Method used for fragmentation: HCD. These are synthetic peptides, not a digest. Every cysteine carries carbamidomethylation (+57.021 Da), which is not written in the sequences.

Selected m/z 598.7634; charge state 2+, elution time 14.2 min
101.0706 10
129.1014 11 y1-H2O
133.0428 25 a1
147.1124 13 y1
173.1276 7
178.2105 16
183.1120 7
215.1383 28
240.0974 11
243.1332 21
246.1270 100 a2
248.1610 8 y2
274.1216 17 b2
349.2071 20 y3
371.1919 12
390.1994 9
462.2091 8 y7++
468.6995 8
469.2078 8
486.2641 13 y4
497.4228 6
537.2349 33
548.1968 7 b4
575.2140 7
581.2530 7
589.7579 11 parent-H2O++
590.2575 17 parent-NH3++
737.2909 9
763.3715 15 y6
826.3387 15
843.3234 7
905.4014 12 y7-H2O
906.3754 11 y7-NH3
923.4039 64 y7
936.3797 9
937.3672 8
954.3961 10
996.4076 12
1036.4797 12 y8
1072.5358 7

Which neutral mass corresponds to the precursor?
1195.512 Da, found by subtracting 1.00728 from the m/z and multiplying the difference by 2.

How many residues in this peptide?
Residues: 9.

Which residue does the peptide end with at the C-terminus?
Lysine, written K.

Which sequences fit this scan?
CLCNYHTTK
Confidence in the match: 99%

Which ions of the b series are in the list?
b2 and b4.

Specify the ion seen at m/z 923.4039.
For m/z 923.4039, the assignment is y7: the last 7 residues (CNYHTTK), charge 1+.

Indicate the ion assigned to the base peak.
Ion a2 is the peak at m/z 246.1270: the first 2 residues (CL), charge 1+, minus CO.

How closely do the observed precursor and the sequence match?
Calculated m/z: 598.7630; error: +0.7 ppm.